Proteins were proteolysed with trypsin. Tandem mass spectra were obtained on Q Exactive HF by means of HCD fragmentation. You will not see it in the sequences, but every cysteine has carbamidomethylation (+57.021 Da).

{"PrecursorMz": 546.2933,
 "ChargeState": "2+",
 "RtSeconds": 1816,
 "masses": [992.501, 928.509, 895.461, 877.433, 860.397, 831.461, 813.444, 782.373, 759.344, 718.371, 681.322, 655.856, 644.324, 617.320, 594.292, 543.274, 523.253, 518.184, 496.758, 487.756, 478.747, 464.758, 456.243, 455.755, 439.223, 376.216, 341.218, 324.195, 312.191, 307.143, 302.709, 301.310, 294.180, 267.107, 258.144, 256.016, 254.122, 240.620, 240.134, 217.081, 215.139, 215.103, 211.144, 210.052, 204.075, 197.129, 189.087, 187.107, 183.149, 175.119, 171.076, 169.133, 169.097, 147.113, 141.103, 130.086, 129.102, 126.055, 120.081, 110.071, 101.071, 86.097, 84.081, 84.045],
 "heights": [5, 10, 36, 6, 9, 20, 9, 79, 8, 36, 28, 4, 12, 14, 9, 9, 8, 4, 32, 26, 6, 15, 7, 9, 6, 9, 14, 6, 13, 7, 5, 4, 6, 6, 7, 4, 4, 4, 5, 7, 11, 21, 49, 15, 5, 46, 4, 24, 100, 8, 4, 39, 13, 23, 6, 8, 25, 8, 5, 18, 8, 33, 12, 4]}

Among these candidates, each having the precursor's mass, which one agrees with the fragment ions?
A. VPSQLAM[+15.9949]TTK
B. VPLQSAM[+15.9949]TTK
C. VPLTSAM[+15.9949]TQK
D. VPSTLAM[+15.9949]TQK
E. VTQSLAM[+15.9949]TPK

Answer: C
b and y ion matches: 5 for A, 6 for B, 10 for C, 8 for D and 3 for E.

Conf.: 99%
Identified fragments: 183.149 = int PL-CO, 782.373 = y7, 211.144 = int PL, 197.129 = b2, 169.133 = a2, 718.371 = y7-CH4SO, 895.461 = y8, 86.097 = imm L/I, 496.758 = y9 2+, 681.322 = y6, 487.756 = y9-H2O 2+, 129.102 = y1-H2O, 147.113 = y1, 831.461 = y8-CH4SO, 464.758 = y9-CH4SO 2+, 312.191 = int PLT, 84.081 = imm K-NH3, 215.139 = int LT, 928.509 = y9-CH4SO, 376.216 = y3, 594.292 = y5, 130.086 = y1-NH3, 523.253 = y4, 101.071 = imm Q, 258.144 = y2-NH3, 877.433 = y8-H2O, 439.223 = y8-H2O 2+, 294.180 = int PLT-H2O, 992.501 = y9, 189.087 = int TS, 84.045 = imm Q-NH3, 171.076 = int TS-H2O